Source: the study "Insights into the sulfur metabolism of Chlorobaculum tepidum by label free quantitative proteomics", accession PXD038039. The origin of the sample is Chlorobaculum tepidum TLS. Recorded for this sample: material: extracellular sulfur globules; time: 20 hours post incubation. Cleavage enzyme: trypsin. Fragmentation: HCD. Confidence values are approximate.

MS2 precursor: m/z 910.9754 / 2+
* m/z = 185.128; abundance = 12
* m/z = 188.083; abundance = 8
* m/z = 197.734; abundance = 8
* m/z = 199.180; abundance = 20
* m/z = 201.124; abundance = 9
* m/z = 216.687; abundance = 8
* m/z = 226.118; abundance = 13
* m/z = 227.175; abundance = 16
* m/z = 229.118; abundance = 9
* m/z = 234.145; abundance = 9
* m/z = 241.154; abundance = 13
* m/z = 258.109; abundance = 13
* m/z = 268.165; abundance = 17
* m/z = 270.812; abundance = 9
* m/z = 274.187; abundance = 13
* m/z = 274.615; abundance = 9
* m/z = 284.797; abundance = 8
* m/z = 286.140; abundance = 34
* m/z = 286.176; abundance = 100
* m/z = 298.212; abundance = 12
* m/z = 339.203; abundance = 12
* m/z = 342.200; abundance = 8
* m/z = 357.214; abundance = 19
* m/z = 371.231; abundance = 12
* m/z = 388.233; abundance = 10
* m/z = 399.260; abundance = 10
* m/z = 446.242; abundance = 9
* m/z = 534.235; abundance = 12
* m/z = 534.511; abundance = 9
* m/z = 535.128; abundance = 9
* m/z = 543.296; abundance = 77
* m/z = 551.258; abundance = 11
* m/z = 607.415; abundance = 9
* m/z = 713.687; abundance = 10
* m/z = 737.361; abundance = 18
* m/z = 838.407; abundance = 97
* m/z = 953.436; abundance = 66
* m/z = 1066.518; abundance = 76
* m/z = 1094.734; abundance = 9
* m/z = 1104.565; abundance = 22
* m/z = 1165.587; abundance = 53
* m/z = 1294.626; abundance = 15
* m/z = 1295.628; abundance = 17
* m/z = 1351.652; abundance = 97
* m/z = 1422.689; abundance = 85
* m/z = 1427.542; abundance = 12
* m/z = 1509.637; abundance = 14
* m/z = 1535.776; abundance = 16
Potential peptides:
1. TALLAGEVIDTSVM[Dioxidation]NVR (fairly high)
Elemental formula: C76H133N21O28S
Calculated mass: 1819.9350 Da
Bond coverage: 12 of 16
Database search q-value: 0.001
Protein match: Isocitrate dehydrogenase [NADP] (icd, Q8KFH5)
Measured neutral mass: 1819.936 Da
Stretches of unproven order: T1-L3, S12-V13, V16-R17
Peak assignments:
* m/z = 185.128; abundance = 12; annotation = int. AL
* m/z = 188.083; abundance = 8; annotation = ?
* m/z = 197.734; abundance = 8; annotation = ?
* m/z = 199.180; abundance = 20; annotation = int. LL-28
* m/z = 201.124; abundance = 9; annotation = int. EV-28
* m/z = 216.687; abundance = 8; annotation = ?
* m/z = 226.118; abundance = 13; annotation = ?
* m/z = 227.175; abundance = 16; annotation = int. LL
* m/z = 229.118; abundance = 9; annotation = int. EV
* m/z = 234.145; abundance = 9; annotation = ?
* m/z = 241.154; abundance = 13; annotation = ?
* m/z = 258.109; abundance = 13; annotation = int. AGE
* m/z = 268.165; abundance = 17; annotation = b3-18
* m/z = 270.812; abundance = 9; annotation = ?
* m/z = 274.187; abundance = 13; annotation = y2
* m/z = 274.615; abundance = 9; annotation = ?
* m/z = 284.797; abundance = 8; annotation = ?
* m/z = 286.140; abundance = 34; annotation = int. GEV
* m/z = 286.176; abundance = 100; annotation = b3
* m/z = 298.212; abundance = 12; annotation = int. ALL
* m/z = 339.203; abundance = 12; annotation = ?
* m/z = 342.200; abundance = 8; annotation = int. EVI
* m/z = 357.214; abundance = 19; annotation = ?
* m/z = 371.231; abundance = 12; annotation = ?
* m/z = 388.233; abundance = 10; annotation = y3
* m/z = 399.260; abundance = 10; annotation = b4
* m/z = 446.242; abundance = 9; annotation = ?
* m/z = 534.235; abundance = 12; annotation = y4-17
* m/z = 534.511; abundance = 9; annotation = ?
* m/z = 535.128; abundance = 9; annotation = ?
* m/z = 543.296; abundance = 77; annotation = ?
* m/z = 551.258; abundance = 11; annotation = y4
* m/z = 607.415; abundance = 9; annotation = ?
* m/z = 713.687; abundance = 10; annotation = ?
* m/z = 737.361; abundance = 18; annotation = y6
* m/z = 838.407; abundance = 97; annotation = y7
* m/z = 953.436; abundance = 66; annotation = y8
* m/z = 1066.518; abundance = 76; annotation = y9
* m/z = 1094.734; abundance = 9; annotation = ?
* m/z = 1104.565; abundance = 22; annotation = ?
* m/z = 1165.587; abundance = 53; annotation = y10
* m/z = 1294.626; abundance = 15; annotation = y11
* m/z = 1295.628; abundance = 17; annotation = y11 isotope
* m/z = 1351.652; abundance = 97; annotation = y12
* m/z = 1422.689; abundance = 85; annotation = y13
* m/z = 1427.542; abundance = 12; annotation = ?
* m/z = 1509.637; abundance = 14; annotation = ?
* m/z = 1535.776; abundance = 16; annotation = y14